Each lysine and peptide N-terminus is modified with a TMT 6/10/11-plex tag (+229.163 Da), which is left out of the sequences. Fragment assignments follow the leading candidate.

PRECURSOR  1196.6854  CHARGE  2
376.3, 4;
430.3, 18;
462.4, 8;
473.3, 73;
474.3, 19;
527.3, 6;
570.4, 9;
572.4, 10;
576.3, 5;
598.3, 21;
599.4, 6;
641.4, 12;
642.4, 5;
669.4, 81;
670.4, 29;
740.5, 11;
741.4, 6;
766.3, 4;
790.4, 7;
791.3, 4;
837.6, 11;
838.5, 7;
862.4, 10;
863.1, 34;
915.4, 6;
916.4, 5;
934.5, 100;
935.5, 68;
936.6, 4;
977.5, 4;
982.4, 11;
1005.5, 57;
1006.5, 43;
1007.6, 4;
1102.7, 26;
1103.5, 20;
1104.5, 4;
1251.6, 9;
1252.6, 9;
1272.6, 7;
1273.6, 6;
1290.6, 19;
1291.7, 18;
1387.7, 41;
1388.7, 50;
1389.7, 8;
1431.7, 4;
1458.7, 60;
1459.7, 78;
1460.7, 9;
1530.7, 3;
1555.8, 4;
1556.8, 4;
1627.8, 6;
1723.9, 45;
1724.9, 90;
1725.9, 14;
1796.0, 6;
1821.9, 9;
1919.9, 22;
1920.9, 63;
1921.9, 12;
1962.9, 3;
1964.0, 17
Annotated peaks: y1 +K at 376.3; y2 +P at 473.3; y3 +V at 572.4; y5 +PA at 740.5; y6 +P at 837.6; y16 at 1723.9; y16²⁺ at 862.4; y19 +PAA at 1962.9; y19²⁺ at 982.4; b2 +AE at 430.3; b3 +P at 527.3; b4 +A at 598.3; b5 +A at 669.4; b6 +P at 766.3; b15 at 1555.8; b19 at 1919.9; a4 at 570.4; a5 at 641.4; a9 at 977.5; b8 or y7 at 934.5; y8 or b9 at 1005.5; y9 or b10 at 1102.7; b12 or y11 at 1290.6; y12 or b13 at 1387.7; y13 or b14 at 1458.7; y2 isotope at 474.3; b4 isotope at 599.4; b5 isotope at 670.4; y5 isotope at 741.4; y6 isotope at 838.5; b15 isotope at 1556.8
Sequences that fit:
1. AEPAAPPAAPSTPAPPPAVPK (confidence 99%)
Formula: C105[13C]8H180N24[15N]2O30
Calculated monoisotopic mass: 2391.3568 Da
Precursor error: -0.2 ppm
Share of listed intensity explained: 54%
Backbone bonds with an ion: 10 of 20
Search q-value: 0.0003
Neutral mass: 2391.356 Da
Order taken from the database: A1-E2, P7-P15, P17-A18

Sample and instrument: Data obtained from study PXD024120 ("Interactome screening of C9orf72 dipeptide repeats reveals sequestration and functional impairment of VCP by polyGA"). Organism of origin: Homo sapiens. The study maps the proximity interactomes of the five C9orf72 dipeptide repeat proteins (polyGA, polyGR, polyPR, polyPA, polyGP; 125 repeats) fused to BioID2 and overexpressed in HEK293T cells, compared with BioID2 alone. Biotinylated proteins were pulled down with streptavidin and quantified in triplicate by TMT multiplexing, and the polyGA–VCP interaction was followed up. Recorded for this sample: strain: HEK293T; material: cells; extract: streptavidin pull-down of biotinylated proteins; mixed conditions: BioID2 alone, BioID2-polyGP, -polyGA, -polyPA, -polyGR, -polyPR, pools. The peptides come from proteins digested with trypsin. Fragmentation by CID; spectra measured on Orbitrap Fusion Lumos. The fragment scans are low resolution (about ±0.5 m/z).